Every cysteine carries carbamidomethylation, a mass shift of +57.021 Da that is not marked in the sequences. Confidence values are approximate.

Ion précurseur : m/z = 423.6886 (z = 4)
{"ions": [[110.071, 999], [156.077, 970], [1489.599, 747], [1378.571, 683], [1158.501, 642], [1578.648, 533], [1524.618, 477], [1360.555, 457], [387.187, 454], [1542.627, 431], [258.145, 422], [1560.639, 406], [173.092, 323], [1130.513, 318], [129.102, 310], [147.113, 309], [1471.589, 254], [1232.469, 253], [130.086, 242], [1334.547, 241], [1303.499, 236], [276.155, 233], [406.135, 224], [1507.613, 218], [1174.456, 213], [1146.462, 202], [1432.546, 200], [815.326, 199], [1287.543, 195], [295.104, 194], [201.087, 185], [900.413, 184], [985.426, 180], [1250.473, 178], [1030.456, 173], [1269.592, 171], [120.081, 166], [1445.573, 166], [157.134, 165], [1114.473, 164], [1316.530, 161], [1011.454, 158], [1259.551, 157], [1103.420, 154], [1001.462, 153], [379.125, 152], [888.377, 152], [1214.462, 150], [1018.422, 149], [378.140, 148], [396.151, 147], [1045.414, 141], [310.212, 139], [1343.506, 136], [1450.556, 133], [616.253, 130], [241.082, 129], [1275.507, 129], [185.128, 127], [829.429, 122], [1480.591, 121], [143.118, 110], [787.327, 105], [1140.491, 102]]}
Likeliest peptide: IAEFTTNLTEEEEK with a calcium ion in place of two protons (+37.947 Da); the site is not settled, 0.90
Protein match: Myosin-9 (MYH9, P35579)
Measured neutral mass: 1690.725 Da
Ions assigned:
| m/z | ion |
|---|---|
| 120.081 | imm F |
| 129.102 | y1-H2O |
| 130.086 | y1-NH3 |
| 147.113 | y1 |
| 157.134 | a2 |
| 185.128 | b2 |
| 258.145 | y2-H2O |
| 276.155 | y2 |
| 387.187 | y3-H2O |
| 616.253 | y10++ |
| 1130.513 | a10 |
| 1140.491 | b10-H2O |
| 1158.501 | b10 |
| 1259.551 | a11 |
| 1287.543 | b11 |
| 1360.555 | y11-H2O |
| 1378.571 | y11 |
| 1489.599 | y12-H2O |
| 1507.613 | y12 |
| 1560.639 | y13-H2O |
| 1578.648 | y13 |

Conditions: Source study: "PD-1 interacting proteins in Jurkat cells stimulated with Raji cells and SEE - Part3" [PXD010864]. Organism(s): Homo sapiens. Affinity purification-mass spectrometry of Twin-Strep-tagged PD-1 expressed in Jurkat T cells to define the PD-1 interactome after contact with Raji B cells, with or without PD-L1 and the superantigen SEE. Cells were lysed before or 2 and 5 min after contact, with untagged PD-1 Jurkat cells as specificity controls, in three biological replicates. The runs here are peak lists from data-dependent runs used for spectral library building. Sample details: strain: Jurkat T cells with Raji B cells; material: cell lysate; extract: Strep-Tactin affinity purification of PD-1 complexes. Proteins were subjected to digestion with trypsin. Instrument of acquisition: Orbitrap Fusion Lumos. The software merged each recognised isotope cluster into one peak at charge 1.